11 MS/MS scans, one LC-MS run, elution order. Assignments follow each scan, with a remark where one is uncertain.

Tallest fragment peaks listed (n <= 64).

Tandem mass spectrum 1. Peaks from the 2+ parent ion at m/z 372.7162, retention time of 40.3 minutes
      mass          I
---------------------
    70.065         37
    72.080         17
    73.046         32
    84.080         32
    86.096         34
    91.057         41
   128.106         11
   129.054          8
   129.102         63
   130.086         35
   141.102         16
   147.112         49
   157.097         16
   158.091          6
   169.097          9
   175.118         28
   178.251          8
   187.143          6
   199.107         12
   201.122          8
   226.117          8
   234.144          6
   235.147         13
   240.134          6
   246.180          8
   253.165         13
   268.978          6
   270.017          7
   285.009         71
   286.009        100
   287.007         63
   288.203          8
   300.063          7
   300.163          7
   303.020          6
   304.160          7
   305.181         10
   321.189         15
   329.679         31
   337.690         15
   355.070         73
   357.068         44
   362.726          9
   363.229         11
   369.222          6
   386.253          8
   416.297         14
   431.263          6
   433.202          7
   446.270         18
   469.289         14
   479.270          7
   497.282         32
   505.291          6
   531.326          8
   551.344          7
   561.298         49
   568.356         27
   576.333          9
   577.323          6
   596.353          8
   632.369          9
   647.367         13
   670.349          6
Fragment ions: no ion series assigned
Best candidate: unknown

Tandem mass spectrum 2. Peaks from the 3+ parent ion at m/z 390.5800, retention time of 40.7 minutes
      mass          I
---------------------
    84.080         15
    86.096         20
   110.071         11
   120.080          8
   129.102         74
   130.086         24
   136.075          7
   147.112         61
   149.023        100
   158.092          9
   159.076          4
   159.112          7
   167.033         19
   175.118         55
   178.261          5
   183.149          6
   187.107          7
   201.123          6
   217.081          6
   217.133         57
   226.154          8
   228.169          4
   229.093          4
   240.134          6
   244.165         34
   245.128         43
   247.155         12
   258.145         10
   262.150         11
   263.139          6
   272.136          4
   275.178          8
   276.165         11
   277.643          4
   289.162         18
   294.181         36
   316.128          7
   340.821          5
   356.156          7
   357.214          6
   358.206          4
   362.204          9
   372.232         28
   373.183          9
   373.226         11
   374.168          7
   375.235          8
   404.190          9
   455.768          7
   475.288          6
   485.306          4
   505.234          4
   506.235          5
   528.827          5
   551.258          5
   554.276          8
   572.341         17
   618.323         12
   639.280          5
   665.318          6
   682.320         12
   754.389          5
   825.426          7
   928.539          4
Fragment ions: 147.112 is y(1) +K, 362.204 is y(3) +SQ, 475.288 is y(4) +I, 572.341 is y(5) +P, 928.539 is y(8) +EVK, 528.827 is y(9)^2 +K, 129.102 is y(1)-H2O, 130.086 is y(1)-NH3, 258.145 is y(2)-NH3, 455.768 is y(8)-H2O^2, 84.080 is imm K-NH3, 86.096 is imm L/I
Best candidate: IKEVKPISQK 95%
Modified residues: none

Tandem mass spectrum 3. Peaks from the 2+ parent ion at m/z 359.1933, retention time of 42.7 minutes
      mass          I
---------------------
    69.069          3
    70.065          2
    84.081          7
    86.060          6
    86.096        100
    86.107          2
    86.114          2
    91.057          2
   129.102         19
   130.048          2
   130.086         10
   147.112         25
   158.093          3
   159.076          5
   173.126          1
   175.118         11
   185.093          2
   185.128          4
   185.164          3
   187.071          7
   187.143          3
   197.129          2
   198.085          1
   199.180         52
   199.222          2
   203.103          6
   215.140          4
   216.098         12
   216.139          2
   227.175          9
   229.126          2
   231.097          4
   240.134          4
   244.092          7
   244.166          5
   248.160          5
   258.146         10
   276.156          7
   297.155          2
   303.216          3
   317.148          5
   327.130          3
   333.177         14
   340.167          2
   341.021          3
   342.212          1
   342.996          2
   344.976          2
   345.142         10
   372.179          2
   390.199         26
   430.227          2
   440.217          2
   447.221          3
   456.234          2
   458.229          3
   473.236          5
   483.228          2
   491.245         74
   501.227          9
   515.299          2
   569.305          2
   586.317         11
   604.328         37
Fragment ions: no ion series assigned
Best candidate: unknown

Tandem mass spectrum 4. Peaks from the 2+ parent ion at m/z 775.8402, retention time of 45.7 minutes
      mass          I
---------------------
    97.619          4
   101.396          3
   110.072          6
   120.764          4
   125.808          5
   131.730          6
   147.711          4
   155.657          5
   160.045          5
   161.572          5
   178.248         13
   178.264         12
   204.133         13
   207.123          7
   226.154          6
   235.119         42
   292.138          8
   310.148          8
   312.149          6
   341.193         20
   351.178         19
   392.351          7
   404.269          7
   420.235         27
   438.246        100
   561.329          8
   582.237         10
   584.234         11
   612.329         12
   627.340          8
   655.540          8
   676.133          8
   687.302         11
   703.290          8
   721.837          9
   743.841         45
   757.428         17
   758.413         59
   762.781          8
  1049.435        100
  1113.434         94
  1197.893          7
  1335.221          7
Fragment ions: 204.133 is y(2) +GK, 341.193 is y(3) +H, 438.246 is y(4) +P, 1113.434 is b(8), 420.235 is y(4)-H2O, 1049.435 is b(8)-CH4SO, 743.841 is precursor-CH4SO^2, 292.138 is internal PHG, 582.237 is internal DM[+15.9949]RY, 110.072 is imm H
Best candidate: IC[+71.0371]EDM[+15.9949]RYDPHGK 90%

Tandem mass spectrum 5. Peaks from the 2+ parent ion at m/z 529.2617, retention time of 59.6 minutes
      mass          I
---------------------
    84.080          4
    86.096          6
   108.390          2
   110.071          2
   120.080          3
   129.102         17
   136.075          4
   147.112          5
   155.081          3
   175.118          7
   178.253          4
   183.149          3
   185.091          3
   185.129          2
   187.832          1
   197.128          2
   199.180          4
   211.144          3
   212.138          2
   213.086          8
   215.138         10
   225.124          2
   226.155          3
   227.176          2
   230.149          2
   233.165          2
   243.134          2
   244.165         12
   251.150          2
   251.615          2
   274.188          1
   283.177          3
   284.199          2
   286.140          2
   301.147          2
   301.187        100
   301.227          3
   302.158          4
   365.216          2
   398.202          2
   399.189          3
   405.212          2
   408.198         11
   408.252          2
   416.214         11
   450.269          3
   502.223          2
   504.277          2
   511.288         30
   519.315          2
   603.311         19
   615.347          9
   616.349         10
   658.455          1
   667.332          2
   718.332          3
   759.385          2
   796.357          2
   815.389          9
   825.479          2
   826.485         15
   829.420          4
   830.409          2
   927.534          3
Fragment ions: 175.118 is y(1) +R, 405.212 is y(3) +TE, 603.311 is y(5) +PT, 302.158 is y(5)^2, 718.332 is y(6) +D, 815.389 is y(7) +P, 408.198 is y(7)^2, 243.134 is b(2) +EL, 399.189 is y(7)-H2O^2, 225.124 is b(2)-H2O, 215.138 is a(2), 86.096 is imm L/I
Best candidate: ELPDPTTER 70%

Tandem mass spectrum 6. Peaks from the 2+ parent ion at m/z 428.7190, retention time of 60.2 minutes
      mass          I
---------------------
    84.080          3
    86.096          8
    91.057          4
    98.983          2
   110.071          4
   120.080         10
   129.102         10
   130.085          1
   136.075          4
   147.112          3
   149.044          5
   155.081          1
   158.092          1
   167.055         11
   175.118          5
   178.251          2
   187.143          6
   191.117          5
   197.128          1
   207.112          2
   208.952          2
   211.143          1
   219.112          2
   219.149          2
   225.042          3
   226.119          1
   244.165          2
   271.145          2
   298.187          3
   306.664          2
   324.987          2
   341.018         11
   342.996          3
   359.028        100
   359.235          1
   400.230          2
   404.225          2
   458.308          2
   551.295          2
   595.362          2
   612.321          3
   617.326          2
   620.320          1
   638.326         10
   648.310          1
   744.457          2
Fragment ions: 175.118 is y(1) +R, 551.295 is y(5), 638.326 is y(6) +S, 219.112 is b(2) +AF, 158.092 is y(1)-NH3, 620.320 is y(6)-H2O, 191.117 is a(2), 120.080 is imm F, 136.075 is imm Y
Best candidate: AFSGGVYR 55%

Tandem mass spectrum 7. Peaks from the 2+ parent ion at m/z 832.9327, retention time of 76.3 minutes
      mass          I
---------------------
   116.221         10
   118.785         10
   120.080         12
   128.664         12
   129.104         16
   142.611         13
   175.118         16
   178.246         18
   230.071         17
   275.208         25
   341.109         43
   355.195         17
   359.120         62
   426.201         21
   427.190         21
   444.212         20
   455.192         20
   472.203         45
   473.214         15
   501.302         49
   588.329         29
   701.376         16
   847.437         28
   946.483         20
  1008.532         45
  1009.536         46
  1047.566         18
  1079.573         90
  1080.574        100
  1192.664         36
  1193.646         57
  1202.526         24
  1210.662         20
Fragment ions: no ion series assigned
Best candidate: none found

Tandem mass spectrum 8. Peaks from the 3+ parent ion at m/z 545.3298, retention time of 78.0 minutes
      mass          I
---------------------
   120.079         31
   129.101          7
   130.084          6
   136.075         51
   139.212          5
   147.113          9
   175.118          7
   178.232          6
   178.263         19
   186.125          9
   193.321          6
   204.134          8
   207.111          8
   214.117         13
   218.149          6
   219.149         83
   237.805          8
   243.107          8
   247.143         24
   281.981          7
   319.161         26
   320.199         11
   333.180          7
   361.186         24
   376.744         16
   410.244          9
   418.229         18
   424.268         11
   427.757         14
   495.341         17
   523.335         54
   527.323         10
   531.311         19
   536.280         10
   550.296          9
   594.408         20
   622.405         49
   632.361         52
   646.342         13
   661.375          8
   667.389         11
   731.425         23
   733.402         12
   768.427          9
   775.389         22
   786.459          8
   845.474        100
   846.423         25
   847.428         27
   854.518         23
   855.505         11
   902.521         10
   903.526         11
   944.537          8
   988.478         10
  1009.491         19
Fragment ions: no ion series assigned
Best candidate: no reliable match

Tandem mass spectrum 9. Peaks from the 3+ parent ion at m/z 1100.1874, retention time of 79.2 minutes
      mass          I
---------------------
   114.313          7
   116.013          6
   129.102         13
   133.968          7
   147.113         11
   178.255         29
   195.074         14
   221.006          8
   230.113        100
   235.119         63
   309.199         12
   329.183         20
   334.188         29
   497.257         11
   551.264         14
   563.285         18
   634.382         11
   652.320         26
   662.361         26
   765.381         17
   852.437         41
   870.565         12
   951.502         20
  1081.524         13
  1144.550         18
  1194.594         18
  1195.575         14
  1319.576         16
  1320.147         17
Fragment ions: 147.113 is y(1) +K, 551.264 is y(4) +C[+71.0371]MV, 652.320 is y(5) +T, 852.437 is y(7) +SI, 951.502 is y(8) +V, 1194.594 is y(10) +NE, 230.113 is b(2) +TQ, 329.183 is b(3) +V, 563.285 is b(5) +PH, 662.361 is b(6) +V, 1144.550 is b(10), 129.102 is y(1)-H2O, 235.119 is internal PH, 334.188 is internal VPH
Best candidate: TQVPHVYTMSPTKEEM[+15.9949]TQNEVSITC[+71.0371]MVK 85%; alternatively TQVPHVYTM[+15.9949]SPTKEEMTQNEVSITC[+71.0371]MVK 5%
Positional isomers that this scan does not fully resolve.

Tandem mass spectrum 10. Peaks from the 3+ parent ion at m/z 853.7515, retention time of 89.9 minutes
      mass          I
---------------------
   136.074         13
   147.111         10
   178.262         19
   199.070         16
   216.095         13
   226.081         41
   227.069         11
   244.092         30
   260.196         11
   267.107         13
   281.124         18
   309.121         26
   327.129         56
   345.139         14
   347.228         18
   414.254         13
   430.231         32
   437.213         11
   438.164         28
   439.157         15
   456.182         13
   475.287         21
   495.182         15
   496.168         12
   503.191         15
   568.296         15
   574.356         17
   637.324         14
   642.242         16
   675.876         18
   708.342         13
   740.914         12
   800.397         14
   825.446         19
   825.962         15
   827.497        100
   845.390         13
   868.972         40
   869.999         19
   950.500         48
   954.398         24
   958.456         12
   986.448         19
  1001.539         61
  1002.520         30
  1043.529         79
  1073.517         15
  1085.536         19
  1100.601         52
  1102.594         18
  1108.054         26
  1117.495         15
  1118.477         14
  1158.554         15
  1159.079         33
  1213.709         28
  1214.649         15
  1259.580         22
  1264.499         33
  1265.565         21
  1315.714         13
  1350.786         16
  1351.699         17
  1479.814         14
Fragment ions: 147.111 is y(1) +K, 260.196 is y(2) +I, 347.228 is y(3) +S, 475.287 is y(4) +Q, 574.356 is y(5) +V, 827.497 is y(8) +PGV, 414.254 is y(8)^2, 1001.539 is y(9) +C[+71.0371], 1100.601 is y(10) +V, 1213.709 is y(11) +I, 675.876 is y(12)^2 +H, 1479.814 is y(13) +E, 825.446 is y(15)^2 +GI, 868.972 is y(16)^2 +S, 950.500 is y(17)^2 +Y, 1043.529 is y(19)^2 +GE, 1108.054 is y(20)^2 +E, 244.092 is b(2) +EN, 345.139 is b(3) +T, 226.081 is b(2)-H2O, 227.069 is b(2)-NH3, 327.129 is b(3)-H2O, 642.242 is b(6)-H2O, 216.095 is a(2), 267.107 is internal EH, 437.213 is internal GIEH, 136.074 is imm Y
Best candidate: ENTEGEYSGIEHIVC[+71.0371]PGVVQSIK 90%

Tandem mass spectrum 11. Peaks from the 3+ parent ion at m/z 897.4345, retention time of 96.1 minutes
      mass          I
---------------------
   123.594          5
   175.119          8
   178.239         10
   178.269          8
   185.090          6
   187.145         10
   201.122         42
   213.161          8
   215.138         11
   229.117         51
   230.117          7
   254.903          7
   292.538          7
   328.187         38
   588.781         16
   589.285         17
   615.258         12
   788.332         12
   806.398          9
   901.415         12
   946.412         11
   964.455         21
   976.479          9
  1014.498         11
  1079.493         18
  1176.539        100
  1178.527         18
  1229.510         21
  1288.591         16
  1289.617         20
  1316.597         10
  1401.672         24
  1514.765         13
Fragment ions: 175.119 is y(1) +R, 806.398 is y(6), 964.455 is y(8) +SA, 1079.493 is y(9) +D, 1176.539 is y(10) +P, 588.781 is y(10)^2, 1289.617 is y(11) +I, 215.138 is b(2) +IT, 1288.591 is b(12), 1401.672 is b(13) +L, 1514.765 is b(14) +I, 187.145 is a(2), 589.285 is y(10)^2 13C
Best candidate: ITSQASSAEHEFLIPDSASWQMVR 90%
Modified residues: none

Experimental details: Experimental condition: organism: Saccharomyces cerevisiae. Cleavage enzyme: trypsin. Note that fragmentation was by HCD.